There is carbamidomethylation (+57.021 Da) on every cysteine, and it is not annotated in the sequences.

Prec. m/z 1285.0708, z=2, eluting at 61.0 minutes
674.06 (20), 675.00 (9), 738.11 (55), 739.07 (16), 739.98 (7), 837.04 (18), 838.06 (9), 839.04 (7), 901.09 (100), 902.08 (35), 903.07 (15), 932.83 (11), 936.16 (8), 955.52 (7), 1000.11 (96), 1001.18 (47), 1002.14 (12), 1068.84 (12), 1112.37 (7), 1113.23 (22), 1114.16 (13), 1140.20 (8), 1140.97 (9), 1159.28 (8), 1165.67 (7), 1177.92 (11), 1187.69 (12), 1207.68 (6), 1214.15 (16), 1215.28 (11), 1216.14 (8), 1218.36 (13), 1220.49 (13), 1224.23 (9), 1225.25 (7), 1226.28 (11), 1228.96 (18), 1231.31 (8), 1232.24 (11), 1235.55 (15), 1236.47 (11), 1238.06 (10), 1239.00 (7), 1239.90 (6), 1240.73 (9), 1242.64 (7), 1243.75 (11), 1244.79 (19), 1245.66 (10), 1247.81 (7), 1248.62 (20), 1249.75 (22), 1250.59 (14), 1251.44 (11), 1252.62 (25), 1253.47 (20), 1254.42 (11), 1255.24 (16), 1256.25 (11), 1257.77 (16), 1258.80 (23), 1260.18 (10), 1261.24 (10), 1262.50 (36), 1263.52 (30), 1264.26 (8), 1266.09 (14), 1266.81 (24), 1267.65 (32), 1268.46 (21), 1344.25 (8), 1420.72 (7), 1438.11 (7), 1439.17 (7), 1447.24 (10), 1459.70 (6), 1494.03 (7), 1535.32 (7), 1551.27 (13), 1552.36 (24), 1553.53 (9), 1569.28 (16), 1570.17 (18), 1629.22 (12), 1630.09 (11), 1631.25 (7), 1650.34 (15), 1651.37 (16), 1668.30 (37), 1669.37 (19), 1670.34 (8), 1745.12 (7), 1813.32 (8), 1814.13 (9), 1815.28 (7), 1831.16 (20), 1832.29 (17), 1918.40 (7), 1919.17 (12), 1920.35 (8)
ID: FATFIASSN(deam)GNDETIVYGM(ox)AQCR - very low, 35%
Fragment annotation: 901.09 is y7+, 1000.11 is y8+, 738.11 is y6+ or b7+, 1001.18 is y8+ M+1, 902.08 is y7+ M+1, 1552.36 is b15-NH3+, 1113.23 is y9+, 1114.16 is y9+ M+1, 1226.28 is b12+, 1553.53 is b15-NH3+ M+1, 1918.40 is y17+

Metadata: Proteins were cut into peptides with trypsin. The fragmentation method was CID. Fragment m/z values are accurate only to about 0.5.